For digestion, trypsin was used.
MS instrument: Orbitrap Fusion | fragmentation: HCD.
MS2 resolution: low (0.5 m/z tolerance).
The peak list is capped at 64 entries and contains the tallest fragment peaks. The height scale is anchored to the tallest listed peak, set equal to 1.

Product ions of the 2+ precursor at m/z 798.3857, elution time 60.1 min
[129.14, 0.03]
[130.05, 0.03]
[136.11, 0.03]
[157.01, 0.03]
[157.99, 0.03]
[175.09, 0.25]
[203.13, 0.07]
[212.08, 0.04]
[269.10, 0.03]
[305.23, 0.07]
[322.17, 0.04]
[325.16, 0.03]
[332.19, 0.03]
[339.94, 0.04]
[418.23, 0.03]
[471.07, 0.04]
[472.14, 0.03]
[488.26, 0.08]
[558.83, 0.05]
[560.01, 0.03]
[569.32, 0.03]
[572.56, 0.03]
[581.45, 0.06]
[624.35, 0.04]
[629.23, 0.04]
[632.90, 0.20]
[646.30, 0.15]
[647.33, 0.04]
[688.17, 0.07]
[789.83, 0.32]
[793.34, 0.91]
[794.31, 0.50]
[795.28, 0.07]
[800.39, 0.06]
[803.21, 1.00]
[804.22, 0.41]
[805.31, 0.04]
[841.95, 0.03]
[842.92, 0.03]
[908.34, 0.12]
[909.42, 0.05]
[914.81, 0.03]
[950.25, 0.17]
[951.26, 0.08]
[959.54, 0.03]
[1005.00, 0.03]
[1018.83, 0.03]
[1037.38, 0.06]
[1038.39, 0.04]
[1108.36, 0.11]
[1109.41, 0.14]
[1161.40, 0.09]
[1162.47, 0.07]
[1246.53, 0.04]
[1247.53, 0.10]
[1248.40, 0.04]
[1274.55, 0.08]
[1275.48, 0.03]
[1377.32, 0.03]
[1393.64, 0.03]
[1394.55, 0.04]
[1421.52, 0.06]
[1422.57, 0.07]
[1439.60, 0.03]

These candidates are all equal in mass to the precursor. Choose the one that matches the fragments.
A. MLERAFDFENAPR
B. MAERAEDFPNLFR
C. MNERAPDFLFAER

Answer: B
The matched b and y ions number 2 for A, 20 for B and 2 for C.

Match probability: 99%
Labelled peaks: [(157.01, "y_1-18"), (175.09, "y_1 or a_2"), (203.13, "b_2"), (322.17, "y_2"), (418.23, "y_3-17"), (471.07, "b_4-17"), (488.26, "b_4"), (629.23, "y_5-17"), (632.90, "y_10^2+"), (646.30, "y_5"), (647.33, "y_5 13C"), (688.17, "b_6"), (793.34, "y_6"), (794.31, "y_6 13C"), (803.21, "b_7"), (804.22, "b_7 13C"), (908.34, "y_7"), (909.42, "y_7 13C"), (950.25, "b_8"), (951.26, "b_8 13C"), (1037.38, "y_8"), (1038.39, "y_8 13C"), (1108.36, "y_9"), (1161.40, "b_10"), (1162.47, "b_10 13C"), (1247.53, "y_10-17"), (1248.40, "y_10-17 13C"), (1274.55, "b_11"), (1275.48, "b_11 13C"), (1393.64, "y_11"), (1421.52, "b_12"), (1422.57, "b_12 13C")]